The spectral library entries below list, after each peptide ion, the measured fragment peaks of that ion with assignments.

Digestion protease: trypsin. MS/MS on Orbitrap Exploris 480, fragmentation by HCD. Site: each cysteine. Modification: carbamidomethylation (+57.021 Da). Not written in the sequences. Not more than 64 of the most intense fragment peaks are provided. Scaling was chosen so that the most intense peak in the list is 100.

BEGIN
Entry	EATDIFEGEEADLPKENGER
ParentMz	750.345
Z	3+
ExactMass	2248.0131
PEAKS
120.079 [16] imm(F)
129.101 [15]
130.085 [12]
154.993 [11]
173.091 [22] a2
175.117 [14] y1
183.074 [15] b2-18
201.084 [18] b2
217.079 [19] int(TD)
221.120 [11]
225.635 [10]
236.920 [10]
266.106 [9]
277.112 [14]
284.120 [14] b3-18
299.989 [10]
316.112 [19] int(EGE)
381.135 [25]
394.866 [11]
399.146 [40] b4-18
415.204 [13] y7^2+
424.517 [11]
604.262 [11] y5
620.302 [12] y11-18^2+
629.292 [14] y11^2+
722.330 [36] y13^2+
732.369 [11] y6
777.861 [12] y14-18^2+
786.849 [27] y14^2+
803.544 [12]
829.406 [100] y7
860.378 [58] y15^2+
916.933 [13] y16^2+
942.488 [32] y8
974.455 [15] y17^2+
1057.524 [14] y9
1128.547 [24] y10
1129.530 [16]
1257.594 [11] y11
1443.636 [13] y13
END
Reliability: 99%

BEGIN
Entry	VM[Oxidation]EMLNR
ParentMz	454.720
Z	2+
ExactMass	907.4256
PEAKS
129.100 [18]
143.116 [14]
144.913 [8]
147.111 [16]
155.116 [14]
159.111 [34]
166.084 [93]
175.116 [28] y1
183.110 [19] b2-64
188.972 [8]
215.136 [13]
230.083 [10]
247.105 [12] b2
272.134 [9] y2-17
289.157 [13] y2
295.329 [8]
373.181 [11]
396.673 [13] y6-17^2+
402.239 [16] y3
422.717 [14] parent-64^2+
533.285 [40] y4
546.568 [9]
644.319 [13] y5-18
662.321 [100] y5
667.300 [8]
672.298 [10]
723.292 [13]
745.353 [25] y6-64
809.347 [19] y6
END
Reliability: 99%

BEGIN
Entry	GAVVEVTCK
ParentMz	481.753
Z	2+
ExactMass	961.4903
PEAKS
126.093 [29]
126.123 [33]
129.102 [100] y1-18
147.113 [51] y1
171.149 [60]
179.797 [46]
228.134 [62] b3
241.716 [33]
307.142 [40] y2
408.190 [80] y3
507.264 [36] y4
601.358 [42]
618.284 [40] y5-18
636.305 [72] y5
735.367 [71] y6
END
Reliability: 98%

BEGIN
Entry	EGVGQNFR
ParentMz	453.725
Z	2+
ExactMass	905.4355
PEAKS
121.701 [2]
129.103 [11] int(GV-28)
141.066 [5]
155.119 [4]
157.097 [4] int(GV)
158.093 [2] y1-17
159.077 [3] a2
169.061 [19] b2-18
175.119 [17] y1
186.088 [6] int(GQ)
187.071 [17] b2
189.422 [2]
209.104 [11]
219.115 [11]
240.134 [25]
246.182 [4]
265.090 [2]
268.130 [11] b3-18
273.640 [3]
283.104 [4]
294.132 [4]
302.646 [4] y5-17^2+
305.161 [4] y2-17
308.172 [7]
311.161 [2] y5^2+
322.187 [10] y2
325.150 [5] b4-18
342.176 [2] int(GVGQ)
359.243 [3]
371.689 [3]
380.193 [2]
397.091 [3]
409.093 [3]
419.203 [6] y3-17
436.231 [27] y3
447.193 [3]
547.265 [8] y4-17
564.288 [14] y4
586.271 [3]
587.267 [5]
604.285 [22] y5-17
621.311 [100] y5
642.315 [2]
659.347 [12]
720.382 [10] y6
777.400 [7] y7
END
Reliability: 99%